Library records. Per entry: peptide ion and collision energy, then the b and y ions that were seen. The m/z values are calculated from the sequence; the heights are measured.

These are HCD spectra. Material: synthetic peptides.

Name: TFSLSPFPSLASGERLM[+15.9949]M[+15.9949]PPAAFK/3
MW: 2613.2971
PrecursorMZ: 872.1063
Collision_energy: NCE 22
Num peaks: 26
147.113 1 y1
249.123 23 b2
294.181 1 y2
336.155 16 b3
389.202 1 y7 2+
449.239 6 b4
519.262 4 y9 2+
536.271 19 b5
597.312 1 y10 2+
630.361 1 y6
633.324 1 b6
690.344 1 y12 2+
733.860 1 y13 2+
769.379 2 y14 2+
780.393 2 b7
789.402 4 b15 2+
825.921 1 y15 2+
869.437 1 y16 2+
917.963 16 y17 2+
919.461 2 b17 2+
991.497 3 y18 2+
1040.024 100 y19 2+
1041.505 17 b19 2+
1083.540 39 y20 2+
1140.082 7 y21 2+
1183.598 23 y22 2+

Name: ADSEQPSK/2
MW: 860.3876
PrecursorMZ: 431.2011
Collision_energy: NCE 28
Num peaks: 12
147.113 22 y1
187.071 44 b2
234.145 7 y2
274.103 4 b3
331.198 66 y3
338.169 5 y6 2+
395.682 2 y7 2+
403.146 2 b4
531.205 1 b5
588.299 13 y5
675.331 100 y6
790.358 36 y7

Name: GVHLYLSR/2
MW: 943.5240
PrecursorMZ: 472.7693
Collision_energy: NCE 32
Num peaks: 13
157.097 5 b2
175.119 13 y1
262.151 6 y2
294.156 42 b3
375.235 11 y3
385.713 4 b7 2+
394.724 100 y6 2+
407.240 9 b4
444.259 4 y7 2+
538.298 82 y4
570.303 3 b5
651.382 83 y5
788.441 20 y6

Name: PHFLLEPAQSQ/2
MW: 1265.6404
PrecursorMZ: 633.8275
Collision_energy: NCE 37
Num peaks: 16
147.076 57 y1
234.108 64 y2
235.119 100 b2
362.167 5 y3
369.203 3 b6 2+
382.187 40 b3
417.729 4 b7 2+
433.204 4 y4
495.271 39 b4
530.257 19 y5
608.355 28 b5
737.398 52 b6
772.384 6 y7
834.451 3 b7
905.488 9 b8
1033.547 3 b9

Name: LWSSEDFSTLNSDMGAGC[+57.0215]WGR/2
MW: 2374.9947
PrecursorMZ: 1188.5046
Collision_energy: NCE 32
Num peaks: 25
175.119 11 y1
232.140 25 y2
300.171 45 b2
387.203 14 b3
418.220 18 y3
474.235 4 b4
578.250 7 y4
603.277 5 b5
635.272 44 y5
662.282 3 y12 2+
706.309 18 y6
718.304 12 b6
763.330 55 y7
865.373 6 b7
894.371 73 y8
1009.398 24 y9
1096.430 54 y10
1210.473 100 y11
1323.557 47 y12
1424.604 46 y13
1511.637 66 y14
1658.705 27 y15
1773.732 18 y16
1902.775 4 y17
1989.807 6 y18

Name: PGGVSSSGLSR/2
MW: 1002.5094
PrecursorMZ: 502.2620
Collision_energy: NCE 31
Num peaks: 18
155.081 26 b2
175.119 10 y1
212.103 33 b3
262.151 3 y2
311.171 35 b4
375.235 1 y3
398.203 8 b5
425.225 1 y9 2+
432.257 7 y4
453.736 4 y10 2+
485.235 3 b6
519.289 14 y5
606.321 28 y6
693.353 100 y7
742.373 1 b9
792.421 11 y8
849.442 33 y9
906.464 72 y10

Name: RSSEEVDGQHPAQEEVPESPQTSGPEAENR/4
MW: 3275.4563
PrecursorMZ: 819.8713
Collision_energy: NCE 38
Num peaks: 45
175.119 11 y1
289.162 27 y2
331.172 1 b3
358.172 17 y6 2+
386.683 4 y7 2+
402.180 1 b7 2+
408.186 2 b11 3+
418.204 9 y3
430.199 2 y8 2+
460.215 6 b4
489.242 31 y4
544.752 1 y10 2+
563.250 23 b10 2+
589.258 11 b5
593.278 14 y11 2+
611.776 7 b11 2+
618.284 9 y5
636.794 2 y12 2+
647.295 21 b12 2+
688.326 8 b6
711.324 29 b13 2+
715.337 39 y6
730.330 1 b20 3+
749.842 1 y14 2+
772.358 50 y7
775.845 38 b14 2+
803.353 40 b7
840.366 100 b15 2+
859.390 49 y8
860.374 21 b8
889.901 45 b16 2+
938.427 1 b17 2+
960.438 56 y9
988.433 24 b9
1002.948 4 b18 2+
1046.464 4 b19 2+
1088.497 9 y10
1125.492 52 b10
1185.549 18 y11
1272.582 4 y12
1293.582 3 b12
1401.624 1 y13
1498.677 2 y14
1679.726 2 b15
1778.794 2 b16